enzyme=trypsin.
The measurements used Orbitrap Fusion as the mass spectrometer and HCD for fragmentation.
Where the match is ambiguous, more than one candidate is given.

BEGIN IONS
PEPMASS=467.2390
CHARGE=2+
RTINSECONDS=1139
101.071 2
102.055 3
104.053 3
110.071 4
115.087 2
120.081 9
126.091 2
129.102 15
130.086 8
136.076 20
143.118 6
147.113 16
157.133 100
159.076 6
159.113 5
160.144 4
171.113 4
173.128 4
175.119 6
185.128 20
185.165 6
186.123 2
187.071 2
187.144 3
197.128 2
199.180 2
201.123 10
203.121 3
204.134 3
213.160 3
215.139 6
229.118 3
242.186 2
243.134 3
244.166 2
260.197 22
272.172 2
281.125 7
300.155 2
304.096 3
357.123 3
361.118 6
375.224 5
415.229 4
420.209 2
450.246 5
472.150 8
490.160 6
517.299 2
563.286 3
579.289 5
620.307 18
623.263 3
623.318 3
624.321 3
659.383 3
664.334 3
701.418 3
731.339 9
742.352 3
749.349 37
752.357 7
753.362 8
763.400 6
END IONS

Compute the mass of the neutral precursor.
Using (m/z − 1.00728) × 2, the mass is 932.463 Da.

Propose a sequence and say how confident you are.
1. AIEGGMDIK [secure, 99%]

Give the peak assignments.
147.113: y1; 260.197: y2; 375.224: y3; 563.286: y5; 620.307: y6; 749.349: y7; 185.128: b2; 129.102: y1-18; 130.086: y1-17; 242.186: y2-18; 731.339: y7-18; 157.133: a2; 159.076: int. EG-28; 187.071: int. EG; 201.123: int. DI-28; 215.139: int. IE-28; 229.118: int. DI; 243.134: int. IE; 300.155: int. IEG; 304.096: int. GMD; 361.118: int. GGMD; 102.055: imm(E); 104.053: imm(M)

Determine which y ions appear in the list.
y1, y2, y3, y5, y6 and y7.

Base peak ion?
What appears at m/z 157.133 is a2, namely the first 2 residues (AI), charge 1+, minus CO.

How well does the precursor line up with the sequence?
Theoretical m/z 467.2391; mass error -0.3 ppm.

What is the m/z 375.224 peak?
The peak at m/z 375.224 is y3: the last 3 residues (DIK), charge 1+.